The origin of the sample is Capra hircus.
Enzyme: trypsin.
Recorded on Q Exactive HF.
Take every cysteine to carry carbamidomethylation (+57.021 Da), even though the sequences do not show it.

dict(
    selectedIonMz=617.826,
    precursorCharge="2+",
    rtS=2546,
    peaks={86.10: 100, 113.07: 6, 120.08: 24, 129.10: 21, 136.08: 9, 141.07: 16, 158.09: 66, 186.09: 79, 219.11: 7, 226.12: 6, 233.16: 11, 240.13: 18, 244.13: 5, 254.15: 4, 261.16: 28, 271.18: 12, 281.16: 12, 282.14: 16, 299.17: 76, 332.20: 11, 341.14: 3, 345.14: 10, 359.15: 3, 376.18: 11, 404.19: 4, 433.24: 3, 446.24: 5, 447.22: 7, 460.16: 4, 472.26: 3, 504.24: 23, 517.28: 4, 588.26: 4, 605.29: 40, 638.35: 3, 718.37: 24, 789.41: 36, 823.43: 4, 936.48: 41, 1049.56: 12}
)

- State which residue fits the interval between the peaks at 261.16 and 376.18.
  The residue mass of aspartate (D) is 115.03, which matches the gap of 115.02.

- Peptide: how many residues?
  The peptide has 12 residues.

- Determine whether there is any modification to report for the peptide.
  Negative.

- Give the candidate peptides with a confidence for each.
  NALFAITGADNK
Estimated probability: 99%

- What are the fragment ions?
  imm. L/I at 86.10 | imm. F at 120.08 | y1-H2O at 129.10 | a2 at 158.09 | b2 at 186.09 | int FA at 219.11 | y2-NH3 at 244.13 | y2 at 261.16 | a3 at 271.18 | b3-H2O at 281.16 | b3-NH3 at 282.14 | b3 at 299.17 | int ALF at 332.20 | int TGAD at 345.14 | y3-NH3 at 359.15 | y3 at 376.18 | int FAIT at 433.24 | b4 at 446.24 | y4 at 447.22 | y5 at 504.24 | b5 at 517.28 | y6-NH3 at 588.26 | y6 at 605.29 | y7 at 718.37 | y8 at 789.41 | y9 at 936.48 | y10 at 1049.56

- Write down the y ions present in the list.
  y2, y3, y4, y5, y6, y7, y8, y9 and y10.

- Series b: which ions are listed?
  b2, b3, b4 and b5.

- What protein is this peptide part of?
  Lipase (LOC108634714, A0A452DKW6), residues 256 to 267 (shared; other genes: 1).

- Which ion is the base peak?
  Identity of m/z 86.10: imm. L/I - the immonium ion of leucine or isoleucine.